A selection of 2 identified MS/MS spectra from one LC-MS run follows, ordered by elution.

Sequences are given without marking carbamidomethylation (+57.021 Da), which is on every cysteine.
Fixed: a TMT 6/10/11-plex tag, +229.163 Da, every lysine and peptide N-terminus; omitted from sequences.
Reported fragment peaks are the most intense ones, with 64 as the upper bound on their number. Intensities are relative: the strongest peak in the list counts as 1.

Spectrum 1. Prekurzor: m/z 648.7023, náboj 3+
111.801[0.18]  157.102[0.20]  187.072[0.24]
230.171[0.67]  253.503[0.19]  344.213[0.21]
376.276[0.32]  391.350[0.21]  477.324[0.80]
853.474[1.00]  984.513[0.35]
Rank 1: NPLGNAGMLAGEITK
Probability correct: 0.90
Not ruled out: none in contention
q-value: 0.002
Protein: Very long-chain specific acyl-CoA dehydrogenase, mitochondrial (acadvl, A0AB32TU96)
Order not fixed by the main ion series: P2-G7, L9-I13
Identified fragments:
853.47  b7
477.32  y2
230.17  cleaved tag
984.51  b8
376.28  y1
187.07  internal GE
344.21  b1

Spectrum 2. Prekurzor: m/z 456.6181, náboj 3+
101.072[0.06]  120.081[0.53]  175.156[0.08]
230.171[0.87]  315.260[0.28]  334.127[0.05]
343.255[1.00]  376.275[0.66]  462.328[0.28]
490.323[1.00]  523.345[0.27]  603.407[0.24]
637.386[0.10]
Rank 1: LFLQNFK
Probability correct: 0.99
Not ruled out: none in contention
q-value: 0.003
Order not fixed by the main ion series: none
Identified fragments:
490.32  b2
343.26  b1
230.17  cleaved tag
376.28  y1
120.08  F immonium
315.26  a1
462.33  a2
523.35  y2
603.41  b3
637.39  y3
101.07  Q immonium

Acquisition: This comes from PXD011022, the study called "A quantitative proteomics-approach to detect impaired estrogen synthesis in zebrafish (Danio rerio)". This sample is of Danio rerio origin. Experimental condition: material: liver; time: 21 days exposure. The proteins underwent trypsin digestion. Mass spectrometer: Q Exactive.